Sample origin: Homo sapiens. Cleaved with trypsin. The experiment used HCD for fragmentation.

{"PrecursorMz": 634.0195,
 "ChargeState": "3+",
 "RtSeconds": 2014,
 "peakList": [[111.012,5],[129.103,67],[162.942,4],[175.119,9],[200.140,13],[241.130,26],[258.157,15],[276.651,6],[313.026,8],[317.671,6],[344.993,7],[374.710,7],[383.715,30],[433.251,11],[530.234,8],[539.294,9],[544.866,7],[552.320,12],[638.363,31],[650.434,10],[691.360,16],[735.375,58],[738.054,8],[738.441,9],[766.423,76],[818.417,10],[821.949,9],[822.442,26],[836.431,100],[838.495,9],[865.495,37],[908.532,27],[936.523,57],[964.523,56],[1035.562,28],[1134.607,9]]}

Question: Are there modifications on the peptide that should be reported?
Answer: The answer is no.

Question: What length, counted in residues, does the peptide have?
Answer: Length: 17 residues.

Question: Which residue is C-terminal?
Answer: Residue: arginine (R).

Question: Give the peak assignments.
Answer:
m/z 175.119: y1 +R
m/z 317.671: y5²⁺
m/z 735.375: y6 +T
m/z 836.431: y7 +T
m/z 964.523: y8 +K
m/z 1035.562: y9 +A
m/z 821.949: y15²⁺
m/z 258.157: b2 +TR
m/z 539.294: b5 +PPS
m/z 638.363: b6 +V
m/z 766.423: b7 +Q
m/z 383.715: b7²⁺
m/z 865.495: b8 +V
m/z 433.251: b8²⁺
m/z 936.523: b9 +A
m/z 818.417: y7-H2O
m/z 241.130: b2-NH3
m/z 374.710: b7-H2O²⁺
m/z 908.532: a9
m/z 200.140: internal AK

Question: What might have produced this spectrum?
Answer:
1. TRPPSVQVAKTTPFNTR (prob. 99%)

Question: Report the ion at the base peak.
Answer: m/z 836.431, ion y7, the last 7 residues (TTPFNTR), charge 1+.